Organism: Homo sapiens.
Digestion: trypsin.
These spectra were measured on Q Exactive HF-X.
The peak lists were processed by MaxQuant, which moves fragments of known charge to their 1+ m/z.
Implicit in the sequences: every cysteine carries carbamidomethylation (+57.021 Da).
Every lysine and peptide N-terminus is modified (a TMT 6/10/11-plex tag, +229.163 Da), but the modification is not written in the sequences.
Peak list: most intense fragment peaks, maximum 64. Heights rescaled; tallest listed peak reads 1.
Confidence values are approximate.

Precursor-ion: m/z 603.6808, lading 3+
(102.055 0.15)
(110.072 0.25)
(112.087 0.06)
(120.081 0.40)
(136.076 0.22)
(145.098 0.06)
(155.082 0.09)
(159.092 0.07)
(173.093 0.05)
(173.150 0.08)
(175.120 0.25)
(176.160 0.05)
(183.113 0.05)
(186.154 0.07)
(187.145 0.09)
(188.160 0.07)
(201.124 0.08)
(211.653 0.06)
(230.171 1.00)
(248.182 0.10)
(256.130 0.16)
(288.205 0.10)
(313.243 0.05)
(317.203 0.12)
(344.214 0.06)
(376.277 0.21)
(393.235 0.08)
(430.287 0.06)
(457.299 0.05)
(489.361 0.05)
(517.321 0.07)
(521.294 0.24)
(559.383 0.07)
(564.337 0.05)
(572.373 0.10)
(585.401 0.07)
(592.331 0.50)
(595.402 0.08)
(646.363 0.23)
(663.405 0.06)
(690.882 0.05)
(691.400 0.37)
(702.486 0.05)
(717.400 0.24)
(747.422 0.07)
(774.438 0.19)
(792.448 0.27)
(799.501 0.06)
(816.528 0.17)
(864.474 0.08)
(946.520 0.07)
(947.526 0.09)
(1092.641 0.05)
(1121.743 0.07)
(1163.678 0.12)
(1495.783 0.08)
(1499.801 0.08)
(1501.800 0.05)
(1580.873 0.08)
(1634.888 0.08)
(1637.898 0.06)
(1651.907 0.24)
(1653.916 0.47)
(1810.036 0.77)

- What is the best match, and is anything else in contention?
  SLSEAFENLGKR (confident)

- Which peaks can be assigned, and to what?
  y1 +R 175.12 | y4 +LGK 702.49 | y5 +N 816.53 | y7 +FE 1092.64 | y8 +A 1163.68 | b1 +S 317.20 | b2 +L 430.29 | b3 +S 517.32 | b4 +E 646.36 | b5 +A 717.40 | b6 +F 864.47 | y3-NH3 572.37 | y5-NH3 799.50 | imm(E) 102.06 | imm(R-NH3) 112.09 | imm(F) 120.08 | cleaved tag 230.17

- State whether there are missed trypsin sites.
  1, namely after K11.

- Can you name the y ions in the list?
  y1, y4, y5, y7 and y8.

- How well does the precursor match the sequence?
  With a calculated m/z of 603.6805, the error comes to +0.4 ppm.